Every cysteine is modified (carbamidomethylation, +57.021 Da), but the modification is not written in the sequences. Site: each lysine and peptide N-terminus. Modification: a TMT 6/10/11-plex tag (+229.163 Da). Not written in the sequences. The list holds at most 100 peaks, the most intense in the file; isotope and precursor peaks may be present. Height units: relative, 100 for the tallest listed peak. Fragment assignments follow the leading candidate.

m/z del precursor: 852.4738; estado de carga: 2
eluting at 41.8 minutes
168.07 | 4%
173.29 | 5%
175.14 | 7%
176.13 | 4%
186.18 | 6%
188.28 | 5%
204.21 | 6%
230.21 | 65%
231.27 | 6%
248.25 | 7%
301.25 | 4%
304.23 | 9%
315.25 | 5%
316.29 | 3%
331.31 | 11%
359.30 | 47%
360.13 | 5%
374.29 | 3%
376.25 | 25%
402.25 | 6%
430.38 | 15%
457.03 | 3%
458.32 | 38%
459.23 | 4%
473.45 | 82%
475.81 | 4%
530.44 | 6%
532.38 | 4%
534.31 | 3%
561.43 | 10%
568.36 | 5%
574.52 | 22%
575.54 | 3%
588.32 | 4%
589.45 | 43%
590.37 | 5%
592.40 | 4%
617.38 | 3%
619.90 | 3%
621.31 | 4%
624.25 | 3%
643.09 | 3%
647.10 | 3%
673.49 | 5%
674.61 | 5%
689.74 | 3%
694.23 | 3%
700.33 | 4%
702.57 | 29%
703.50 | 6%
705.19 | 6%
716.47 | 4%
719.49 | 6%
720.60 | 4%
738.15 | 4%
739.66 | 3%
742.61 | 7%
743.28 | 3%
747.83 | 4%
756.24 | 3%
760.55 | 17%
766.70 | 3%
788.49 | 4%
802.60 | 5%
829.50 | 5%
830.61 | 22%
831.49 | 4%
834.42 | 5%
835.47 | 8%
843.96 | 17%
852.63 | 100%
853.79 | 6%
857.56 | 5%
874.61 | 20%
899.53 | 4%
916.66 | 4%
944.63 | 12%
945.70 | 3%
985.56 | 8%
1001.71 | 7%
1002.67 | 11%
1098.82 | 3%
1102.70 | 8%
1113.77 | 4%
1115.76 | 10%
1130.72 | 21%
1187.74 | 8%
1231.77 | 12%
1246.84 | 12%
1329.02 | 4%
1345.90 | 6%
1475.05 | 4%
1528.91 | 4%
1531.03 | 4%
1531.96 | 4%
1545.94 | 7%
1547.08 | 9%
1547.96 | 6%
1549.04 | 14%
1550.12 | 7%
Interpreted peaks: a1 331.31, b1 359.30, b1 isotope 360.13, y1 376.25, a2 430.38, b2 458.32, b2 isotope 459.23, y2 473.45, a3 561.43, y3 574.52, y3 isotope 575.54, b3 589.45, b3 isotope 590.37, y10++ 673.49, b4 702.57, y4 703.50, y5-H2O 742.61, y5 760.55, a5 802.60, b5 830.61, b5 isotope 831.49, y6-NH3 857.56, y6 874.61, a6 916.66, b6 944.63, b6 isotope 945.70, y7-NH3 985.56, b7 1001.71, y7 1002.67, y8-NH3 1098.82, a8 1102.70, y8 1115.76, b8 1130.72, b9 1231.77, y9 1246.84, y10 1345.90
Proposed peptides: {"EVMLQNGETPK": 0.99}
Chemical formula: C68[13C]8H128N16[15N]2O23S | Share of listed intensity explained: 53% | Bond coverage: 10 of 10 | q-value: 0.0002 | Neutral mass: 1702.933 Da

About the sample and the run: The sample under study is from Homo sapiens. Digestion: trypsin. The measurements used Orbitrap Fusion as the mass spectrometer and HCD for fragmentation. Fragments were measured at unit resolution, so match them within 0.5 m/z.